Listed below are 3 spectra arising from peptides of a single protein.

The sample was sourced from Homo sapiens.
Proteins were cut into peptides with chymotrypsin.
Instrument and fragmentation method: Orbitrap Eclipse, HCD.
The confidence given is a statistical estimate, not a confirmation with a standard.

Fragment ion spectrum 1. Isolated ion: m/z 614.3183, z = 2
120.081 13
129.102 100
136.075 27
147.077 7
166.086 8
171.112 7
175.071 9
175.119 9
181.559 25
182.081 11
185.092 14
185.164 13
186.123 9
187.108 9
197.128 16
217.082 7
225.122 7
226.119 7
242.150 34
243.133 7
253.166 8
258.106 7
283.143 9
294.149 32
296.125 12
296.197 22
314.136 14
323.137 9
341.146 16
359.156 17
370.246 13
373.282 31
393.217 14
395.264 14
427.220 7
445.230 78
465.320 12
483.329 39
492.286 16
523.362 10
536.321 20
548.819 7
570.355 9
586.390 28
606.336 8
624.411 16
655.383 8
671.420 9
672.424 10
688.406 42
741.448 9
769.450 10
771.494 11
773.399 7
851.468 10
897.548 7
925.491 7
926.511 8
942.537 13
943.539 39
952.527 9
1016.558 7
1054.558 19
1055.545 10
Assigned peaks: y2 +KM[Oxidation] (294.149), y3 +V (393.217), y4 +V (492.286), y6 +PV (688.406), y7 +Y (851.468), b2 +SS (175.071), y6-64 (624.411), b3-18 (258.106), b4-18 (359.156), a2 (147.077), imm Y (136.075)
Proposed sequence: SSTTYPVVVKM[Oxidation] [99%]

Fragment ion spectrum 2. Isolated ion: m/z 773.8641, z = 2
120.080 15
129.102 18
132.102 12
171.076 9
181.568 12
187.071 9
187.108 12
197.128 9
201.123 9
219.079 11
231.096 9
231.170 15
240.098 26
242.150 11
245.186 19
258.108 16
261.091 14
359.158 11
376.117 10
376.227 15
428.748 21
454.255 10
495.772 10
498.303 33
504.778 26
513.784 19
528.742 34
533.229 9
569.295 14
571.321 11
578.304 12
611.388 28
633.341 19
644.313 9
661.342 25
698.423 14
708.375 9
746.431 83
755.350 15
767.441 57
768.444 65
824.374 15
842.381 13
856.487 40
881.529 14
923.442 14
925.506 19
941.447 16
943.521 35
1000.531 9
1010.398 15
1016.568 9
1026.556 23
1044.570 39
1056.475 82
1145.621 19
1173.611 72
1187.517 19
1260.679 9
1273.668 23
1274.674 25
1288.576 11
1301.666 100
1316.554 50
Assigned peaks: y1 +L (132.102), y2 +V (231.170), b8 (755.350), b9 +S (842.381), b10 +V (941.447), b11 +D (1056.475), b11(2+) (528.742), b12 +M (1187.517), b13 +E (1316.554), b9-18 (824.374), b10-18 (923.442), internal DME (376.117), imm F (120.080)
Proposed sequence: VAHAN[Deamidated]GGFSVDMEVL [85%]

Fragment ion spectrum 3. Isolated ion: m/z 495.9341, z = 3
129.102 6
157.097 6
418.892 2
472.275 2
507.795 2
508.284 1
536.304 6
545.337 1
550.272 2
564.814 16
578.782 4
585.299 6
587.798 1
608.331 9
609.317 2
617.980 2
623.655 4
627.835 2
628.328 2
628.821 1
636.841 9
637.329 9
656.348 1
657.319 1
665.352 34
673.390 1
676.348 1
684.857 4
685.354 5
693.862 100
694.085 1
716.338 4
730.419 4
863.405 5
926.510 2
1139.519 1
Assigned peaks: y5 (545.337), y8 +GGA (730.419), y10(2+) +GR (472.275), y11(2+) +A (507.795), y12(2+) +G (536.304), y13(2+) +G (564.814), y14(2+) +S (608.331), y15(2+) +G (636.841), y16(2+) +G (665.352), y17(2+) +G (693.862), b2 +VG (157.097), y10-17 (926.510), y15-18(2+) (627.835), y16-18(2+) (656.348), y17-18(2+) (684.857), y17-17(2+) (685.354), a2 (129.102)
Proposed sequence: VGGGSGGAGRGGAASRVL [99%]

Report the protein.
Synapsin-1 (SYN1, P17600).

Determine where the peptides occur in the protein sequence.
VGGGSGGAGRGGAASRVL (99-116), VAHANGGFSVDMEVL (154-168), SSTTYPVVVKM (260-270).

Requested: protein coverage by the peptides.
They cover 44 of 705 residues (6%).